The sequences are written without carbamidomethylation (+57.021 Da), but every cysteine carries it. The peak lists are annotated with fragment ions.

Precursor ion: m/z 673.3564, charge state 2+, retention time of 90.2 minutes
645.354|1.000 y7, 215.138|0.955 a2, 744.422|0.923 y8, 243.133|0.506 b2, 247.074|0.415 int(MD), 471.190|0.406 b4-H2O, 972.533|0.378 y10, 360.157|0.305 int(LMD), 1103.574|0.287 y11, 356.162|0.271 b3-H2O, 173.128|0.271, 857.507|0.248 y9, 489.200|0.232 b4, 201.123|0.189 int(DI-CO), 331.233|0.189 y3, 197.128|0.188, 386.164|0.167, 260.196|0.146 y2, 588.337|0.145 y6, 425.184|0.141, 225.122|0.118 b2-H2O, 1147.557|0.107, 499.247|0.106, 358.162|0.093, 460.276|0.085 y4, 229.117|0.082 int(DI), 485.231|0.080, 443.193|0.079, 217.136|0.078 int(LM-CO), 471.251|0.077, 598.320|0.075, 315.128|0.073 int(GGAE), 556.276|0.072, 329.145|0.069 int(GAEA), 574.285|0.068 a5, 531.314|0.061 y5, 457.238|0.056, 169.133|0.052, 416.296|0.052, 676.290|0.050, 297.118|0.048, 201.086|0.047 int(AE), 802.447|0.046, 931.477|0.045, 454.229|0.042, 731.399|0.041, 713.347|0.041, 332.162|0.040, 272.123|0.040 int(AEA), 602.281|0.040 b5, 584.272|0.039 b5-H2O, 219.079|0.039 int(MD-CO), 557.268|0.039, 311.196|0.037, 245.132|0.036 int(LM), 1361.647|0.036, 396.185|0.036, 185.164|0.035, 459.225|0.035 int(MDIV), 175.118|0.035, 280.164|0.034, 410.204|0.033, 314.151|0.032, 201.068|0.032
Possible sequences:
1. ELMDIVGGAEALK 99%
Chemical formula: C58H100N14O20S
Theoretical neutral mass: 1344.6959 Da
Backbone bonds with an ion: 10 of 12
Neutral mass: 1344.698 Da

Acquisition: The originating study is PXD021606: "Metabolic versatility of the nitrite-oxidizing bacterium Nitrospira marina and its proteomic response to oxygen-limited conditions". organism=Nitrospira marina Nb-295. Experimental condition: strain: Nb-295; material: cells. For digestion, trypsin was used. The peptides were measured on Q Exactive.